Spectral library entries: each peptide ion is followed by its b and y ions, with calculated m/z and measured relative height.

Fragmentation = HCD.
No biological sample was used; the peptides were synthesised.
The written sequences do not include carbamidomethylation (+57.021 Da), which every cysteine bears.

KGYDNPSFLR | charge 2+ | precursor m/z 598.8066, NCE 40
175.119 67 y1
186.124 15 b2
288.203 13 y2
310.182 4 y5^2
349.187 17 b3
435.271 10 y3
464.214 20 b4
522.303 14 y4
578.257 5 b5
619.356 100 y5
733.399 91 y6
762.342 3 b7
848.426 31 y7
909.410 2 b8
1011.489 19 y8
1068.511 67 y9

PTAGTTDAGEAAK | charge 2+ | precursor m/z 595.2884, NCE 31
147.113 12 y1
199.108 53 b2
218.150 11 y2
270.145 8 b3
289.187 12 y3
327.166 9 b4
428.214 3 b5
475.251 9 y5
546.288 25 y6
546.762 5 y12^2
644.289 7 b7
661.315 14 y7
762.363 28 y8
863.411 19 y9
901.390 4 b10
920.432 60 y10
972.427 3 b11
991.469 100 y11
1092.517 51 y12

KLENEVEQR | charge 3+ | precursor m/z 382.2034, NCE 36
175.119 51 y1
242.186 9 b2
303.178 73 y2
371.229 11 b3
432.220 100 y3
485.272 9 b4
531.289 21 y4
614.314 15 b5

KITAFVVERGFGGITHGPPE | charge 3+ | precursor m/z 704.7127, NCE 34
148.060 19 y1
242.186 14 b2
245.113 50 y2
342.166 100 y3
343.234 3 b3
399.187 24 y4
414.271 1 b4
536.246 11 y5
612.810 1 y12^2
637.294 6 y6
677.331 3 y13^2
681.880 3 b13^2
726.865 6 y14^2
738.422 3 b14^2
776.399 6 y15^2
788.946 6 b15^2
849.934 7 y16^2
857.475 3 b16^2
864.421 3 y9
885.452 7 y17^2
935.976 30 y18^2
992.518 9 y19^2
1068.511 1 y11

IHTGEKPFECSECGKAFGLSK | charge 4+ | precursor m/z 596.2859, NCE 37
147.113 42 y1
234.145 49 y2
251.150 100 b2
347.229 6 y3
352.198 9 b3
404.250 25 y4
484.255 12 y9^2
538.262 5 b5
551.319 25 y5
572.929 4 y15^3
592.292 7 y11^2
622.356 35 y6
666.357 4 b6
672.308 13 y12^2
711.331 7 y19^3
736.829 11 y13^2
788.332 3 b13^2
807.472 17 y8
810.363 7 y14^2
858.890 19 y15^2
967.503 12 y9
1039.521 2 b9
1096.546 6 y10
1183.578 9 y11
1343.608 7 y12
1472.651 4 y13

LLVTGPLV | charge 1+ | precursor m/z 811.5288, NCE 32
227.175 51 b2
231.170 12 y2
326.244 14 b3
328.223 100 y3
385.245 83 y4
427.292 11 b4
484.313 11 b5
486.292 52 y5
581.366 10 b6
585.361 16 y6
694.450 9 b7
698.445 1 y7

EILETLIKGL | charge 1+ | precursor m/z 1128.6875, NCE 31
243.134 47 b2
317.218 76 y3
356.218 46 b3
430.302 22 y4
485.261 37 b4
543.386 13 y5
586.308 94 b5
644.434 16 y6
699.392 100 b6
812.476 27 b7
997.593 25 b9

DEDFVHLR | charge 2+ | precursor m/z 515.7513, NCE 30
175.119 23 y1
245.077 56 b2
262.669 7 y4^2
288.203 31 y2
336.203 20 y5^2
360.104 81 b3
393.716 39 y6^2
425.262 100 y3
458.238 20 y7^2
507.172 18 b4
524.330 75 y4
606.241 4 b5
671.399 54 y5
743.299 8 b6
786.426 93 y6
856.384 3 b7
915.468 1 y7

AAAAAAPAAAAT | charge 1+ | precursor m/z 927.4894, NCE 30
143.081 2 b2
214.119 11 b3
285.156 30 b4
356.193 53 b5
427.230 100 b6
501.267 18 y6
524.283 15 b7
595.320 16 b8
666.357 12 b9
737.394 10 b10